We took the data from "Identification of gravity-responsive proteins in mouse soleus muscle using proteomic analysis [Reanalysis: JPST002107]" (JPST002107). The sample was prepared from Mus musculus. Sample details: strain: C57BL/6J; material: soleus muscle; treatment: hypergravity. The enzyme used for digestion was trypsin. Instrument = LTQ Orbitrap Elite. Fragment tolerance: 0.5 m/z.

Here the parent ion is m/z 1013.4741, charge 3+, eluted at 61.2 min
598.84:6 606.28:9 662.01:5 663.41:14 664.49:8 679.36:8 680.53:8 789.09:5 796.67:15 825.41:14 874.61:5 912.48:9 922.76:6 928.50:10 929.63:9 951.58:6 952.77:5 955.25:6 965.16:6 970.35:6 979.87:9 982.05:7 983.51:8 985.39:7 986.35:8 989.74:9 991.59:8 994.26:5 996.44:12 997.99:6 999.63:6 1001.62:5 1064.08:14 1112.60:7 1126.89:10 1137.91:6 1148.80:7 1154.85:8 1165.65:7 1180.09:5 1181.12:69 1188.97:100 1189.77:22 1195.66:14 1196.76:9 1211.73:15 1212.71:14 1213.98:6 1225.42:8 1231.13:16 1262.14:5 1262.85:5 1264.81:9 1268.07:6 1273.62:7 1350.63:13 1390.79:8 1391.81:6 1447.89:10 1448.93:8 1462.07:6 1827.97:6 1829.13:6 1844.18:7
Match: GLPGPP[+15.9949]GAP[+15.9949]GPQGFQGPPGEPGEP[+15.9949]GGSGPMGPR (prob. 20%); else GLPGPP[+15.9949]GAPGP[+15.9949]QGFQGPPGEP[+15.9949]GEPGGSGPMGPR (prob. 10%); else none of these (prob. 70%)
Same sequence; the site is what is uncertain.
Precursor neutral mass: 3037.400 Da
Fragment annotation, taking the likeliest candidate: 1188.97 y25++ | 796.67 y17++ | 1211.73 y13 | 663.41 b8 | 1212.71 y13 13C | 928.50 y10 | 1447.89 b16 | 912.48 b11-H2O | 606.28 y13++ | 1390.79 b15 | 664.49 b8 13C | 1448.93 b16 13C | 1112.60 b24++ | 982.05 y21-H2O++ | 1829.13 b20 13C | 1391.81 b15 13C | 1827.97 b20 | 1262.85 b14